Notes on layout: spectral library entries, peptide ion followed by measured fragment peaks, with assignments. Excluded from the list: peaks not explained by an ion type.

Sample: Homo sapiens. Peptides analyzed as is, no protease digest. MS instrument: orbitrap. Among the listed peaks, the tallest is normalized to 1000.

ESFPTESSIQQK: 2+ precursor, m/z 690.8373
120.081|381 [imm(F)] 129.103|28 [y1-18] 130.086|10 [y1-17]
147.113|31 [y1] 171.113|39 [PT-28 internal] 181.098|15 [PT-18 internal]
189.088|18 [a2] 199.072|89 [b2-18] 199.107|40 [PT internal]
201.124|11 [SI internal] 217.082|60 [b2] 217.134|11 [FP-28 internal]
245.129|12 [FP internal] 257.161|12 [y2-18] 258.146|21 [y2-17]
275.172|26 [y2] 310.140|31 [PTE-18 internal] 328.151|19 [PTE internal]
346.140|56 [b3-18] 385.219|31 [y3-18] 386.204|38 [y3-17]
403.231|34 [y3] 415.183|21 [PTES internal] 502.216|10 [PTESS internal]
516.319|23 [y4] 603.349|47 [y5] 801.410|13 [y7-18]
819.422|153 [y7] 902.458|18 [y8-18] 920.470|222 [y8]
999.504|98 [y9-18] 1017.522|1000 [y9] 1146.577|14 [y10-18]
1164.599|135 [y10]
Probability: 0.99

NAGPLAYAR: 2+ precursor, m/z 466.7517
70.066|324 [imm(P)] 86.097|447 [imm(L/I)] 87.056|113 [a1]
127.087|92 [GP-28 internal] 155.082|128 [GP internal] 158.093|611 [a2]
169.061|94 [b2-17] 175.120|246 [y1] 183.150|86 [PL-28 internal]
186.088|636 [b2] 211.145|50 [PL internal] 226.084|60 [b3-17]
243.111|67 [b3] 246.157|61 [y2] 268.166|65 [GPL internal]
282.181|37 [PLA internal] 409.221|221 [y3] 480.257|465 [y4]
593.342|266 [y5] 690.395|1000 [y6] 747.415|921 [y7]
818.447|55 [y8]
Probability: 0.99

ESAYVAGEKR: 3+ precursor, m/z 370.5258
84.044|201 [imm(E-18)] 84.081|197 [imm(K-17)] 102.055|96 [a1]
136.076|588 [imm(Y)] 175.119|224 [y1] 199.072|80 [b2-18]
303.214|106 [y2] 330.195|302 [y6(2+)] 489.278|225 [y4]
560.316|1000 [y5] 659.383|181 [y6] 822.444|305 [y7]
893.482|101 [y8]
Probability: 0.99